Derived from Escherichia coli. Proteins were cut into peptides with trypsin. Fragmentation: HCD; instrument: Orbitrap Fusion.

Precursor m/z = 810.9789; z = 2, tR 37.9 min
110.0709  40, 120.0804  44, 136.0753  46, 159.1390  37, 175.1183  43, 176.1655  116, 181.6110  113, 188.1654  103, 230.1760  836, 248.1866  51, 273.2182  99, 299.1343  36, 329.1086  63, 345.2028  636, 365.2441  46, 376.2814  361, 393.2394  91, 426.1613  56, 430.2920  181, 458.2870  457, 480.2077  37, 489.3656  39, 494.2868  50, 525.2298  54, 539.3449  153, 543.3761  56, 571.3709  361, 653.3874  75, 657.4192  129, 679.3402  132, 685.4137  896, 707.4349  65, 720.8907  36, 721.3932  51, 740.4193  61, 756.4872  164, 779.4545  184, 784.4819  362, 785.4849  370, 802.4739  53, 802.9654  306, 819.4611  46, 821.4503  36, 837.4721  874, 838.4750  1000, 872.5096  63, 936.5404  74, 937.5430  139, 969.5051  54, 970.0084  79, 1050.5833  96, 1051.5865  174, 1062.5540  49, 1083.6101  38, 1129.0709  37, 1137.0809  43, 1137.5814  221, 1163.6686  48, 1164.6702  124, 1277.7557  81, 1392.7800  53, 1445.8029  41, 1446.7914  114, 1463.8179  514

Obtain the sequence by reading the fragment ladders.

Given a precursor m/z of 810.9789 and a charge of 2+, the neutral mass equals 1619.943 Da.

Here is the y series, read from the C-terminus and starting from water plus a proton (19.018):
y1 376.2814: +357.2636 = K(+229.16)
y2 539.3449: +163.0635 = Y
y3 653.3874: +114.0425 = N
y4 740.4193: +87.0319 = S
y5 837.4721: +97.0528 = P
y6 936.5404: +99.0683 = V
y7 1050.5833: +114.0429 = N
y8 1163.6686: +113.0853 = L/I
Taking the last y ion from MH+ leaves 457.28 = a gap that fits D + L/I, or E + V, after taking off the terminal +229.16 (order open)

b-ion ladder, read starting at the N-terminus, from a single proton (1.007):
b1 345.2028: +344.1955 = D with the terminal +229.16
b2 458.2870: +113.0842 = L/I
b3 571.3709: +113.0839 = L/I
b4 685.4137: +114.0428 = N
b5 784.4819: +99.0682 = V

The sequence assigned to this spectrum is [+229.1629]-DLLNVPSNYK[+229.1629], and its computed mass is 1619.929 Da. The mass differences alone cannot distinguish L from I.

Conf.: firm
Ion assignments: imm(Y) at 136.0753, b1 at 345.2028, y1 at 376.2814, a2 at 430.2920, b2 at 458.2870, y2 at 539.3449, a3 at 543.3761, b3 at 571.3709, y3 at 653.3874, a4 at 657.4192, b4 at 685.4137, y4 at 740.4193, a5 at 756.4872, b5 at 784.4819, b5 M+1 at 785.4849, precursor-17(2+) at 802.4739, y5-18 at 819.4611, y5 at 837.4721, y6 at 936.5404, y7 at 1050.5833, y8 at 1163.6686